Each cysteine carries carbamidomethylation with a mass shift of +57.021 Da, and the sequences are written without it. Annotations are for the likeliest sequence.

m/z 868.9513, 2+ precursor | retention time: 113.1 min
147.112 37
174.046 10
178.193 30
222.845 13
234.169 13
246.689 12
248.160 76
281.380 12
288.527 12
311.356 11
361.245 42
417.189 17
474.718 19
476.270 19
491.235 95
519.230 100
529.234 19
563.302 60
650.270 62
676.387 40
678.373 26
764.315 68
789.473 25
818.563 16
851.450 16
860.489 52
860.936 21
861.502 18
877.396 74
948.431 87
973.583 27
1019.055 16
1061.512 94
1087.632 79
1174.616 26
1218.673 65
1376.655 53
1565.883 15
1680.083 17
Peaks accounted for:
- 147.112: y1
- 248.160: y2
- 361.245: y3
- 476.270: y4
- 563.302: y5
- 676.387: y6
- 789.473: y7
- 973.583: y9
- 1087.632: y10
- 1218.673: y11
- 678.373: y12++
- 519.230: b6
- 650.270: b7
- 764.315: b8
- 877.396: b9
- 948.431: b10
- 474.718: b10++
- 1061.512: b11
- 1174.616: b12
- 1376.655: b14
- 491.235: a6
Peptide: N(-nh3)GGLGHMNIALLSDLTK
Match probability: 0.70
Next best: -

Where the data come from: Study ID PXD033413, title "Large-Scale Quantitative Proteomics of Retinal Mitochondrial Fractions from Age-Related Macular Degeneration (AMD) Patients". Derived from Homo sapiens. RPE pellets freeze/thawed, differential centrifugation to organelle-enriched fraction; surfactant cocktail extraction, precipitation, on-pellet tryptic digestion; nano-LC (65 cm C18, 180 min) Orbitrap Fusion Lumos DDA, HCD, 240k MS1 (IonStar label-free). Sample details: material: retinal pigment epithelium, organelle-enriched fraction; clinical group: early AMD (Minnesota Grading System stage 2). enzyme=trypsin. The instrument used was Orbitrap Fusion Lumos.